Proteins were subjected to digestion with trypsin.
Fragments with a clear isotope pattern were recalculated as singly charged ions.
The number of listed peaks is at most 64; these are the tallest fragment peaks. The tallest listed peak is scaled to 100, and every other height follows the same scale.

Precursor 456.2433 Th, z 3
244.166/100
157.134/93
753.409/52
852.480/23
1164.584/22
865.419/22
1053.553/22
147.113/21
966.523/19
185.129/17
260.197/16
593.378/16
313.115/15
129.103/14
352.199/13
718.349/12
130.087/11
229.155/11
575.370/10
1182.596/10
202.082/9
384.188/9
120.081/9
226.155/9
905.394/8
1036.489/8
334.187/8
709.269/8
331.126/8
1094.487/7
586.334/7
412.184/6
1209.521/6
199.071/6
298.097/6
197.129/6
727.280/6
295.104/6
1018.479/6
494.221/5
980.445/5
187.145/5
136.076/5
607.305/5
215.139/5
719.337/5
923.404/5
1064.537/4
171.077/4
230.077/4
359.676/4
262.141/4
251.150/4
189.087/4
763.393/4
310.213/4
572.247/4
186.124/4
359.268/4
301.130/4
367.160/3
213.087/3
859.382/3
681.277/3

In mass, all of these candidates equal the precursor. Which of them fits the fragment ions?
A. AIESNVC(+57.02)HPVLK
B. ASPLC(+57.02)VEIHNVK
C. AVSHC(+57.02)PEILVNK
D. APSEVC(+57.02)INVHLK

The answer is A. Matched b and y fragment ions: 10 for A, 1 for B, 1 for C and 2 for D.

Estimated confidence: confident, 99%
Interpreted peaks:
129.103,y1-H2O
130.087,y1-NH3
147.113,y1
157.134,a2
185.129,b2
197.129,internal-PV
202.082,internal-SN
260.197,y2
298.097,internal-C(+57.02)H
310.213,internal-PVL
313.115,internal-ESN-H2O
331.126,internal-ESN
334.187,internal-HPV
359.268,y3
494.221,internal-VC(+57.02)HP
593.378,y5
753.409,y6
852.480,y7
966.523,y8
1053.553,y9
1164.584,y10-H2O
1182.596,y10